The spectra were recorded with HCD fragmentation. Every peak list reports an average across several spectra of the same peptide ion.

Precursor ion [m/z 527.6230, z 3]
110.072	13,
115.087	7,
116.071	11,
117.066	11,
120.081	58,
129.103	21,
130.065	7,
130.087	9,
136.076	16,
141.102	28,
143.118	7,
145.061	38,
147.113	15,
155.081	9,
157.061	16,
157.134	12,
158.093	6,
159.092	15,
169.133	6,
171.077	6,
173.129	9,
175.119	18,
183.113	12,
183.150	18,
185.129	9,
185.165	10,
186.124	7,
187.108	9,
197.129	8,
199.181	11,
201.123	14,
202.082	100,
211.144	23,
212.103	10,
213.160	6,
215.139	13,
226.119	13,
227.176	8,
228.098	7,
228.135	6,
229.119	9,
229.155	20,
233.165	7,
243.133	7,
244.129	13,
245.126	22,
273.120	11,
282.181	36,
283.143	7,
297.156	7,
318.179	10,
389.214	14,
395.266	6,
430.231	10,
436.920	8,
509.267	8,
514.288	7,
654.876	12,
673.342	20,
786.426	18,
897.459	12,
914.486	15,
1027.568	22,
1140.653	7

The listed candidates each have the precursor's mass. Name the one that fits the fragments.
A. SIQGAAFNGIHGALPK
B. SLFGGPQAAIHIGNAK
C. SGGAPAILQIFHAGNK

(C)
Matched b and y ions stand at 2 for A, 3 for B and 13 for C.

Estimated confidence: 0.99
Marked peaks:
mz,ion
110.072,H immonium
117.066,a2
120.081,F immonium
129.103,y1-H2O
130.087,y1-NH3
145.061,b2
147.113,y1
157.134,int(AI-CO)
185.129,int(AI)
199.181,int(IL-CO)
202.082,b3
226.119,int(GAP)
227.176,int(IL)
244.129,y2-NH3
245.126,a4
273.120,b4
282.181,int(PAI)
283.143,int(GGAP)
297.156,int(GAPA)
318.179,y3
389.214,y4
395.266,int(PAIL)
514.288,y9++
654.876,y12++
673.342,y6
786.426,y7
897.459,y8-NH3
914.486,y8
1027.568,y9
1140.653,y10